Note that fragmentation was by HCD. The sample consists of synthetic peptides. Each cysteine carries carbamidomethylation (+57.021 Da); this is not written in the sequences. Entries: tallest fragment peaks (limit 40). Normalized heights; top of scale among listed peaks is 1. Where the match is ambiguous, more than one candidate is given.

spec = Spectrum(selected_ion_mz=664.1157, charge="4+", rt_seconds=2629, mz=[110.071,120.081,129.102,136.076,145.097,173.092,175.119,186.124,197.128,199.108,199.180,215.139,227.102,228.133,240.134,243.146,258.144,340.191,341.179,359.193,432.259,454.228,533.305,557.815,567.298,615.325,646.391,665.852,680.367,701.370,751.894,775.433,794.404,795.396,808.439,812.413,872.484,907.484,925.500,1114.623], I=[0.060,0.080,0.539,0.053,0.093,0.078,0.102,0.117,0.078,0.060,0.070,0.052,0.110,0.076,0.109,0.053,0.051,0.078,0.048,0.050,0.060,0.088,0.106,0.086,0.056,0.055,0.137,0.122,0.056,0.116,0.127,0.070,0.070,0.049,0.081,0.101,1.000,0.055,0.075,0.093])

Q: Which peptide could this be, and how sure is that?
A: EKTPELNLLLTATDGGKPELTGTVR (secure, 99%)

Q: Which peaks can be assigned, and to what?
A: 872.484: y8+, 646.391: y6+, 751.894: y15++, 665.852: y13++, 186.124: internal GK, 701.370: y14++, 227.102: internal PE, 240.134: b2-H2O+, 533.305: y5+, 175.119: y1+, 812.413: b7+, 1114.623: y11+, 145.097: internal TA-CO, 454.228: internal PELN, 557.815: y11++, 808.439: y16++, 197.128: internal LT-H2O, 173.092: internal TA, 228.133: internal LN, 925.500: b8+, 794.404: b7-H2O+, 775.433: y7+, 432.259: y4+, 199.108: internal TP, 680.367: b6-H2O+, 907.484: b8-H2O+, 615.325: y12++, 243.146: internal GGK, 215.139: internal LT, 258.144: b2+, 359.193: b3+, 795.396: b7-NH3+, 341.179: b3-H2O+

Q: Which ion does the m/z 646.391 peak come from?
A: The identity of the m/z 646.391 peak is y6+: the last 6 residues (LTGTVR), charge 1+.

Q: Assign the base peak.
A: For m/z 872.484, the assignment is y8+: the last 8 residues (PELTGTVR), charge 1+.

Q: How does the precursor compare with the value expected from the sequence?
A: The theoretical m/z is 664.1156, which gives an error of +0.1 ppm.

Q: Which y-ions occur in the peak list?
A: y1, y4, y5, y6, y7, y8, y11, y12, y13, y14, y15 and y16.